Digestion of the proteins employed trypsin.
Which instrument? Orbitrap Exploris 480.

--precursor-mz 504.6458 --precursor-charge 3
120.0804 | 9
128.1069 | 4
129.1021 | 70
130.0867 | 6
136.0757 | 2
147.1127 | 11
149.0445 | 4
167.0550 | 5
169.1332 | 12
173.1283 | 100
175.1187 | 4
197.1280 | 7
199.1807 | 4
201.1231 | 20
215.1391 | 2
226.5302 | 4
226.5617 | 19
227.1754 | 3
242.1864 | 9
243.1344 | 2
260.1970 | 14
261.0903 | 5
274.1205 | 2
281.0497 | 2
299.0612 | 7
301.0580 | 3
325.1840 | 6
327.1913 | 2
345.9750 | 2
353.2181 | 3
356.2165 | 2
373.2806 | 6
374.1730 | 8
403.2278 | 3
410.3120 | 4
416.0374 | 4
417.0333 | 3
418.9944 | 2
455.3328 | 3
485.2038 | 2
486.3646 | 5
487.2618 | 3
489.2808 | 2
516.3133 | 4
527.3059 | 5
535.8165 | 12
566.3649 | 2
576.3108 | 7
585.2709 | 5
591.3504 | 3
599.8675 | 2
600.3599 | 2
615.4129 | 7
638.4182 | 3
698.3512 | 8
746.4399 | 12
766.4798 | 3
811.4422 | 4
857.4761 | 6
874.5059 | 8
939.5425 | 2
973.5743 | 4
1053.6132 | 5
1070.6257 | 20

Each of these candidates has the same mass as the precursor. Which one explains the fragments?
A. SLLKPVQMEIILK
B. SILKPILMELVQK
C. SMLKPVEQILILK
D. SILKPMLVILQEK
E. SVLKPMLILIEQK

A, namely SLLKPVQMEIILK. b and y ions matched in the spectrum: 13 for A, 6 for B, 4 for C, 6 for D and 1 for E.

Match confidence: 99%
Peaks accounted for:
129.1021 → y1-H2O
130.0867 → y1-NH3
147.1127 → y1
169.1332 → internal PV-CO
173.1283 → a2
197.1280 → internal PV
199.1807 → internal LL-CO
201.1231 → b2
215.1391 → internal EI-CO
227.1754 → internal LL
242.1864 → y2-H2O
243.1344 → internal EI
260.1970 → y2
261.0903 → internal ME
325.1840 → internal PVQ
356.2165 → internal EII
373.2806 → y3
374.1730 → internal MEI
486.3646 → y4
487.2618 → internal MEII
527.3059 → y9-NH3++
535.8165 → y9++
585.2709 → internal PVQME
591.3504 → y10-NH3++
599.8675 → y10++
615.4129 → y5
638.4182 → b6
698.3512 → internal PVQMEI
766.4798 → b7
857.4761 → y7-NH3
874.5059 → y7
973.5743 → y8
1070.6257 → y9